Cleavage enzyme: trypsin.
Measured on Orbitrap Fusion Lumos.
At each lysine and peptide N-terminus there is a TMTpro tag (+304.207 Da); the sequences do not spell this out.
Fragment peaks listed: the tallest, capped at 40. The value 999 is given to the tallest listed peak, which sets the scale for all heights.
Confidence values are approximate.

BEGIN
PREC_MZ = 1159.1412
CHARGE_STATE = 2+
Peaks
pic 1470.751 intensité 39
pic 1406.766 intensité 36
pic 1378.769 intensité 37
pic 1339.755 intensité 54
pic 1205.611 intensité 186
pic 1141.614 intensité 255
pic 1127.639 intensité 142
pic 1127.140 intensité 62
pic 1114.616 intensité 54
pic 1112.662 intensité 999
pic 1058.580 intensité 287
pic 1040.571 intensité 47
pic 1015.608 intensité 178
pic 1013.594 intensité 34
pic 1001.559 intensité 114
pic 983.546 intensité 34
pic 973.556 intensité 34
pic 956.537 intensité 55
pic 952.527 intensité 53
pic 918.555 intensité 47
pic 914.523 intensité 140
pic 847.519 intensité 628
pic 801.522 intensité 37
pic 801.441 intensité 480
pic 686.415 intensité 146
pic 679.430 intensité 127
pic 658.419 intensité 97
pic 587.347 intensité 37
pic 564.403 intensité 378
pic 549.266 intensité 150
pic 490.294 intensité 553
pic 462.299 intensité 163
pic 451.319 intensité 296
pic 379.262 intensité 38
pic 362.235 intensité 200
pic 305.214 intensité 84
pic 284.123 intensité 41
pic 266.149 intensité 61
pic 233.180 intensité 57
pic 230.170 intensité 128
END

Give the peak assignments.
ion	m/z
int(PPA)	266.149
int(PAD)	284.123
whole tag	305.214
b_1	362.235
y_1	451.319
a_2	462.299
b_2	490.294
int(PPAPAD)	549.266
y_2	564.403
b_3	587.347
a_4	658.419
y_3	679.430
b_4	686.415
b_5	801.441
y_5	847.519
b_6	914.523
y_6	918.555
a_7	973.556
b_7-H2O	983.546
b_7	1001.559
y_7	1015.608
b_8-H2O	1040.571
b_8	1058.580
y_8	1112.662
parent-CH4SO^2+	1127.140
parent-CH4SO^2+ isotope	1127.639
b_9-CH4SO	1141.614
b_9	1205.611
y_11-CH4SO	1339.755
b_12-CH4SO	1406.766
b_12	1470.751

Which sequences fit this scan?
GQPVDLSGM(+15.99)PPAPADLK
Posterior probability: 0.99

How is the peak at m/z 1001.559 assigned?
That peak, m/z 1001.559, is b_7: the first 7 residues (GQPVDLS), charge 1+.

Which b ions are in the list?
b1, b2, b3, b4, b5, b6, b7, b8, b9 and b12.

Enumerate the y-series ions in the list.
y1, y2, y3, y5, y6, y7 and y8.

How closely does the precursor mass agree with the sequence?
The calculated m/z comes out at 1159.1395, for an error of +1.5 ppm.